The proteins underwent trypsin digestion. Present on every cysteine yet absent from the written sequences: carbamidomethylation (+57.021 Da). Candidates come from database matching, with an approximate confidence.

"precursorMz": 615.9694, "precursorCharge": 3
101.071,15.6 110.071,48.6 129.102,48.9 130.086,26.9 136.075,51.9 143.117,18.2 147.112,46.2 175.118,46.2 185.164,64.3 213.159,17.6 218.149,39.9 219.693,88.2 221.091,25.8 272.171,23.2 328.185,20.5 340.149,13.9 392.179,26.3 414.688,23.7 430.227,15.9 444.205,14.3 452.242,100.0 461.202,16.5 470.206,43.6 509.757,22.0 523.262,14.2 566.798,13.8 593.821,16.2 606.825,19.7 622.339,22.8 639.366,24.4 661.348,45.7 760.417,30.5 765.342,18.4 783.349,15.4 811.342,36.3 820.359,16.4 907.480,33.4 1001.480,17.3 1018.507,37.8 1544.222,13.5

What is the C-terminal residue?
Lysine, written K.

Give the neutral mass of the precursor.
Result 1844.886 Da; calc: (m/z − 1.00728) × 3.

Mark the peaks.
147.112 (y(1)) | 218.149 (y(2)) | 661.348 (y(6)) | 760.417 (y(7)) | 907.480 (y(8)) | 221.091 (b(2)) | 811.342 (b(8)) | 470.206 (b(9)^2) | 765.342 (b(14)^2) | 129.102 (y(1)-H2O) | 130.086 (y(1)-NH3) | 1018.507 (y(9)-NH3) | 509.757 (y(9)-NH3^2) | 461.202 (b(9)-H2O^2) | 783.349 (a(8)) | 444.205 (int VSQE) | 101.071 (Imm-Q) | 110.071 (Imm-H) | 136.075 (Imm-Y)

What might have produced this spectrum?
YGAHGTSHQFVSQEVAK - firm, 99%

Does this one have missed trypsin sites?
None.

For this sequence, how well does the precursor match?
We calculate m/z 615.9675, so the error is +3.1 ppm.

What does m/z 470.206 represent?
The peak at m/z 470.206 is assigned to b(9)^2, which represents the first 9 residues (YGAHGTSHQ), charge 2+.